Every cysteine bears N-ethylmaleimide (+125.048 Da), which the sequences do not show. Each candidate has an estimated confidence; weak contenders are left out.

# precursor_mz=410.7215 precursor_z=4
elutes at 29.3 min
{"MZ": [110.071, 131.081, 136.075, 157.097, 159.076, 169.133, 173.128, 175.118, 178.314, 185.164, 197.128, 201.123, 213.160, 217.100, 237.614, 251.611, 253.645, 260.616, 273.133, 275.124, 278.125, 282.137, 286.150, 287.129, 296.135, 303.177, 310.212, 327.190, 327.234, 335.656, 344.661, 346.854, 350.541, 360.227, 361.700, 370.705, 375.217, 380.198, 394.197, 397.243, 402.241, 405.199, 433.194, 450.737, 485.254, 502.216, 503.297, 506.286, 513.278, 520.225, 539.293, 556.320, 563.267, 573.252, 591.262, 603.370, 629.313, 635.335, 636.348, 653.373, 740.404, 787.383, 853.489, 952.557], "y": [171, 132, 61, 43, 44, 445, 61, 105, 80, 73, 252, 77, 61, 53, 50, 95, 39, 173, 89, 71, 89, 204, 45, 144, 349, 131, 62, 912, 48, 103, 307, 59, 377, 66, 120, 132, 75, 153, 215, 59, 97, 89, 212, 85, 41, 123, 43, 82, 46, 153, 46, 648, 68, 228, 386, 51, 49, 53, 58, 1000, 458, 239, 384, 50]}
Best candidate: no peptide assigned
Measured neutral mass: 1638.857 Da

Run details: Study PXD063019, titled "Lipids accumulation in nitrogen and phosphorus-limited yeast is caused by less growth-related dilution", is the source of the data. The study's record names Yarrowia lipolytica and Rhodotorula toruloides. Recorded for this sample: strain: IFO0880; material: cells; method: label-free data-dependent acquisition, Orbitrap Fusion Lumos. Proteins were subjected to digestion with trypsin. Spectra were acquired by HCD fragmentation.